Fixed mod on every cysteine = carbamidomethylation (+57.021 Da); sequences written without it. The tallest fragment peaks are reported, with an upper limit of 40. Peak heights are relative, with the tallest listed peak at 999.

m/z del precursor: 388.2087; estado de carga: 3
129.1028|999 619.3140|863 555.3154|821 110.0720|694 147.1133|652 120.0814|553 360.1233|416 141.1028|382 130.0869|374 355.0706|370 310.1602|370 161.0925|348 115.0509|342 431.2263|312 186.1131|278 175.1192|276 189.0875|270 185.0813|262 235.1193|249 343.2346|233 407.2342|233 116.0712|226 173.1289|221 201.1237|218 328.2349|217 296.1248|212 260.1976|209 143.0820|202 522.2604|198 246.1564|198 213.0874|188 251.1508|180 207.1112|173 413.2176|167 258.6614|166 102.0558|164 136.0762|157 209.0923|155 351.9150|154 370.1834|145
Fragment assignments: y1-H2O+ at 129.1028; y1-NH3+ at 130.0869; y1+ at 147.1133; a2+ at 161.0925; b2+ at 189.0875; b3-H2O++ at 207.1112; y2+ at 260.1976; y5++ at 310.1602; y3-CH4SO+ at 343.2346; internal PDM(ox) at 360.1233; b6-NH3++ at 370.1834; y3+ at 407.2342; b3-H2O+ at 413.2176; b3+ at 431.2263; y4+ at 522.2604; y5-CH4SO+ at 555.3154; y5+ at 619.3140
Peptide call: TSK(gg)LPDM(ox)LK - confident
Modified residues: a diglycine remnant of ubiquitin on K3 and oxidation on M7; Elemental formula: C49H87N13O17S; Precursor error: -1.8 ppm; Intensity explained: 53%; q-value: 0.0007; Order taken from the database: T1-S2

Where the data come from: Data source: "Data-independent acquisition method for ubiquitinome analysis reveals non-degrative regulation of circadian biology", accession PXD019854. Sample from Homo sapiens. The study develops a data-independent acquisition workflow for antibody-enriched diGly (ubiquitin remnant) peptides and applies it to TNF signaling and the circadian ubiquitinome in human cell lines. The sample: strain: U2OS; material: cells; treatment: MG132 (proteasome inhibitor); dose: 10 µM; time: 4 h; medium: DMEM with 10% fetal bovine serum; extract: diGly (K-ε-GG) antibody enrichment; fraction: pool P2. The protease used was trypsin. The fragmentation method was HCD, and the measurements were made on Q Exactive.